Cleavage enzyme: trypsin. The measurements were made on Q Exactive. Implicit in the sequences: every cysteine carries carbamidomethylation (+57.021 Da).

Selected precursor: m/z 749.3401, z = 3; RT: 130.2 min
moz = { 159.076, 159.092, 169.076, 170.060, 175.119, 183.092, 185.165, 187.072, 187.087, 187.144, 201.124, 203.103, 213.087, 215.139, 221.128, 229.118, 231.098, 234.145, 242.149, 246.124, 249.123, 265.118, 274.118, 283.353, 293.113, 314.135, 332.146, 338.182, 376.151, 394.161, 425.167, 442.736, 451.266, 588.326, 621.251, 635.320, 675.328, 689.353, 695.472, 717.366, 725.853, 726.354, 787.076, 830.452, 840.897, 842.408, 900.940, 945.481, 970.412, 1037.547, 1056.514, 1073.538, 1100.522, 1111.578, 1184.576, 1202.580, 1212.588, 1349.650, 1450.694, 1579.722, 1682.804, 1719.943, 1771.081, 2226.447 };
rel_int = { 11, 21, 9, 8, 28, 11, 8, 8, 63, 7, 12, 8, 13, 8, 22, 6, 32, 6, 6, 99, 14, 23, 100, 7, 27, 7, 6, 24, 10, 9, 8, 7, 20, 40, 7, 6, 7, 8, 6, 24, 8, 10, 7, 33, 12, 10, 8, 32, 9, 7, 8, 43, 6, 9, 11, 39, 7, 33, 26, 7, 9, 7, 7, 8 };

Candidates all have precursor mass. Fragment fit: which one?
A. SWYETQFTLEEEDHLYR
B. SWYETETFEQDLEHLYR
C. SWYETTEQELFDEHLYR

The answer is B.

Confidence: 0.98
Peak annotations: 159.092 immonium W; 175.119 y(1); 201.124 DL-28 internal; 203.103 ET-28 internal; 213.087 ET-18 internal; 221.128 TF-28 internal; 229.118 DL internal; 231.098 ET internal; 246.124 a(2); 249.123 TF internal; 265.118 YE-28 internal; 274.118 b(2); 293.113 YE internal; 314.135 TET-18 internal; 332.146 TET internal; 338.182 y(2); 376.151 YET-18 internal; 394.161 YET internal; 451.266 y(3); 588.326 y(4); 675.328 y(10)^2+; 717.366 y(5); 725.853 y(11)^2+; 726.354 y(11)^2+ M+1; 830.452 y(6); 840.897 y(13)^2+; 945.481 y(7); 1056.514 y(8)-17; 1073.538 y(8); 1184.576 y(9)-18; 1202.580 y(9); 1349.650 y(10); 1450.694 y(11)